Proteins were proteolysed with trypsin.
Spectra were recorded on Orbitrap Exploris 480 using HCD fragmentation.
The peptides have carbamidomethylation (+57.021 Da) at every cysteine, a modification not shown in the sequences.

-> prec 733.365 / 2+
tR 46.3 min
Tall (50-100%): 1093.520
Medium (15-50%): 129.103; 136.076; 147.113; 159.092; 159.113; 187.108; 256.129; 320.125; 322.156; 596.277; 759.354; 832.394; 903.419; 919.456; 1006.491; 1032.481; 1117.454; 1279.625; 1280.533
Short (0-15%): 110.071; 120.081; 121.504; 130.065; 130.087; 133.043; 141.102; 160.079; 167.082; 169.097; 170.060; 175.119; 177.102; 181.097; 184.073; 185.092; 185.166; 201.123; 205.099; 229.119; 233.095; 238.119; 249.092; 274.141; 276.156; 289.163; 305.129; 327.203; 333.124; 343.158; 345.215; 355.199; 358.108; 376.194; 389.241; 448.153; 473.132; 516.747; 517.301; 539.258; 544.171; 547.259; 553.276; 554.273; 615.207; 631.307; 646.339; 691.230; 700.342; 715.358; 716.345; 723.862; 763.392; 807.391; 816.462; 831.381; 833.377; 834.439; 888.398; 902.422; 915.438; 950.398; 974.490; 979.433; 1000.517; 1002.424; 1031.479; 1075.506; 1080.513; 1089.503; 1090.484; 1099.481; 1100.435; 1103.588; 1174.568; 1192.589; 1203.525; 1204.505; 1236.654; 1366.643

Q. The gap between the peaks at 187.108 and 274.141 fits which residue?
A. The peaks are 87.033 apart, matching serine (S) with residue mass 87.032.

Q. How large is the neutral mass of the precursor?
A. 1464.715 Da, obtained as 2 × (m/z − 1.00728).

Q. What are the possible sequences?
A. VSSVSSCLEQLEK (prob. 99%)

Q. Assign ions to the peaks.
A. 147.113: y1, 276.156: y2, 389.241: y3, 517.301: y4, 646.339: y5, 919.456: y7, 1006.491: y8, 1093.520: y9, 547.259: y9^2+, 1192.589: y10, 1279.625: y11, 1366.643: y12, 187.108: b2, 274.141: b3, 129.103: y1-18, 130.087: y1-17, 902.422: y7-17, 1075.506: y9-18, 1174.568: y10-18, 631.307: y11-18^2+, 169.097: b2-18, 256.129: b3-18, 355.199: b4-18, 159.113: a2, 133.043: immonium C(cam)

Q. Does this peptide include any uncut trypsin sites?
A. Zero missed sites.